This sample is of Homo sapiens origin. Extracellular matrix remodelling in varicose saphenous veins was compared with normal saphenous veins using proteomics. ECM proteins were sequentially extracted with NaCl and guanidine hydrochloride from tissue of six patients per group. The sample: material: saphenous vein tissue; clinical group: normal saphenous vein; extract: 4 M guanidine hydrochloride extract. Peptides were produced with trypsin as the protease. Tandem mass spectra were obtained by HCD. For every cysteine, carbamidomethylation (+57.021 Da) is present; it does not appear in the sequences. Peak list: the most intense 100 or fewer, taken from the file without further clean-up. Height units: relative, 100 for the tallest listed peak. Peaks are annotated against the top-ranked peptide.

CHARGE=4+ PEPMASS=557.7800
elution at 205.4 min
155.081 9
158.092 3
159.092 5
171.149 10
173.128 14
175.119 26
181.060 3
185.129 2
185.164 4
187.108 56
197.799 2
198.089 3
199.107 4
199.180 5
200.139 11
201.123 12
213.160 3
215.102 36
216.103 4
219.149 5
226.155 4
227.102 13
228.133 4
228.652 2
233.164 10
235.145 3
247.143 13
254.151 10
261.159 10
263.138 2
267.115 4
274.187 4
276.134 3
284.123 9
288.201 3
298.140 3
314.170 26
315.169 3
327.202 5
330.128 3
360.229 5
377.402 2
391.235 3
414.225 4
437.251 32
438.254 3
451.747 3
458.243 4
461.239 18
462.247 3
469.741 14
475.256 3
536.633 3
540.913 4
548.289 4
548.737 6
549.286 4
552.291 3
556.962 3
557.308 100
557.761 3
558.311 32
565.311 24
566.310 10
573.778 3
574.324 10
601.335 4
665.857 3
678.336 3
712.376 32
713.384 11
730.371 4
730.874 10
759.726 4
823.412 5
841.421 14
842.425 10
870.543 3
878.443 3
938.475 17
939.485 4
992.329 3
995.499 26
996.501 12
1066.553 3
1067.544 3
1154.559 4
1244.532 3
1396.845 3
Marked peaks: 175.119: y1 | 274.187: y2 | 437.251: y3 | 565.311: y4 | 712.376: y5 | 841.421: y6 | 938.475: y7 | 469.741: y7^2 | 995.499: y8 | 215.102: b2 | 314.170: b3 | 461.239: b4 | 574.324: b5 | 158.092: y1-17 | 548.289: y4-17 | 823.412: y6-18 | 187.108: a2 | 155.081: int. GP | 199.107: int. PE-28 | 219.149: int. VF-28 | 227.102: int. PE | 233.164: int. FL-28 | 235.145: int. YV-28 | 247.143: int. VF | 261.159: int. FL | 263.138: int. YV | 276.134: int. FQ | 284.123: int. GPE | 360.229: int. VFL | 438.254: y3 M+1 | 462.247: b4 M+1 | 566.310: y4 M+1 | 713.384: y5 M+1 | 842.425: y6 M+1 | 939.485: y7 M+1 | 996.501: y8 M+1
Sequence: DVVFLIDGSQSAGPEFQYVR at M+1 (prob. 85%); or DVVFLIDGSQ(+0.98)SAGPEFQYVR (prob. 5%)
PTMs: none | Theoretical neutral mass: 2226.0957 Da | Organism: Homo sapiens